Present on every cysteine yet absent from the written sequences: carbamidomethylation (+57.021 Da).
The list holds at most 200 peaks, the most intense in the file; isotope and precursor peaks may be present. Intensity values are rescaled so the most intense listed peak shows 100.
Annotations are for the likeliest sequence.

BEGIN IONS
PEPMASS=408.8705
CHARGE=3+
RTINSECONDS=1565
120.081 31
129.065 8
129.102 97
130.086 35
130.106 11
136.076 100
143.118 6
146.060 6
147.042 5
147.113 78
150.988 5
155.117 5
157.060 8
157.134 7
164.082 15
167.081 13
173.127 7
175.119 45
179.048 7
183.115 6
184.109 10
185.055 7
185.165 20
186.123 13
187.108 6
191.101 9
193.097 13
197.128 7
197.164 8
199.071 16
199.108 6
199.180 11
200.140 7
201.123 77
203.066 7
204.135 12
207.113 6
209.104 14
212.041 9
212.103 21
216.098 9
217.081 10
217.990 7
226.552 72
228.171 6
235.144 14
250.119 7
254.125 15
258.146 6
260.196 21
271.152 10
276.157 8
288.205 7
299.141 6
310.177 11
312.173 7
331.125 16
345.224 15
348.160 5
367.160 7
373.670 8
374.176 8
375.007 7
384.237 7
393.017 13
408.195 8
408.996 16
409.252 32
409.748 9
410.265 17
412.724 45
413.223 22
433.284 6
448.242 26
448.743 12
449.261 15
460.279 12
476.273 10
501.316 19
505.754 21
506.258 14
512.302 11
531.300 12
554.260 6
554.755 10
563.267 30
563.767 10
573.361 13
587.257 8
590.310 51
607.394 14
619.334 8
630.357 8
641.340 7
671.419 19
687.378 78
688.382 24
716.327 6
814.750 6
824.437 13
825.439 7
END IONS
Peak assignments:
175.119 → y1
345.224 → y3
501.316 → y5
630.357 → y6
687.378 → y7
824.437 → y8
412.724 → y8++
448.242 → y9++
505.754 → y10++
563.267 → y11++
554.260 → y11-H2O++
554.755 → y11-NH3++
187.108 → a2
413.223 → y8++ iso1
448.743 → y9++ iso1
506.258 → y10++ iso1
563.767 → y11++ iso1
688.382 → y7 iso1
825.439 → y8 iso1
Possible identities:
  VDDAHGEGVLGR (very strong)
Molecular formula: C50H81N17O19 | Error: +0.2 ppm | Bonds covered: 9 of 11 | Species: Fervidobacterium changbaicum | Observed mass: 1223.590 Da | Termini: one end was not made by the enzyme

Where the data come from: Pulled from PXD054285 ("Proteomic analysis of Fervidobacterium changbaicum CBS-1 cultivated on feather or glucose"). Sample: Fervidobacterium changbaicum. Experimental condition: strain: CBS-1; genome: CP026721. The proteins were cleaved with trypsin. What were the spectra measured on? Orbitrap Exploris 480.